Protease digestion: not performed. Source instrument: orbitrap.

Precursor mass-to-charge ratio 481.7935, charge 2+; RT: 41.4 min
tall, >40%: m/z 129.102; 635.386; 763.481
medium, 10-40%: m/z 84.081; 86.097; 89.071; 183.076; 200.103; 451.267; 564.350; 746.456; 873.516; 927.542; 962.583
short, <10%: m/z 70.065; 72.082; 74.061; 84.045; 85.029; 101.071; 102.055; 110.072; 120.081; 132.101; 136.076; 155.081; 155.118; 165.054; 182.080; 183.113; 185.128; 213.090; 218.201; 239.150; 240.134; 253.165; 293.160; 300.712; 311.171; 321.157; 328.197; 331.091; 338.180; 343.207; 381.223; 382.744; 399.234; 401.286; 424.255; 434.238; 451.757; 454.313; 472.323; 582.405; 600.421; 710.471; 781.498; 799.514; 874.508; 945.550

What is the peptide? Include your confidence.
- AQKAIIRY | 99%

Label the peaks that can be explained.
182.080,y1
338.180,y2
451.267,y3
564.350,y4
635.386,y5
763.481,y6
200.103,b2
328.197,b3
399.234,b4
781.498,b7
321.157,y2-NH3
434.238,y3-NH3
746.456,y6-NH3
874.508,y7-NH3
183.076,b2-NH3
311.171,b3-NH3
381.223,b4-H2O
382.744,b7-NH3 2+
185.128,AI internal
454.313,AIIR internal
84.045,imm Q-NH3
84.081,imm K-NH3
86.097,imm L/I
101.071,imm Q
136.076,imm Y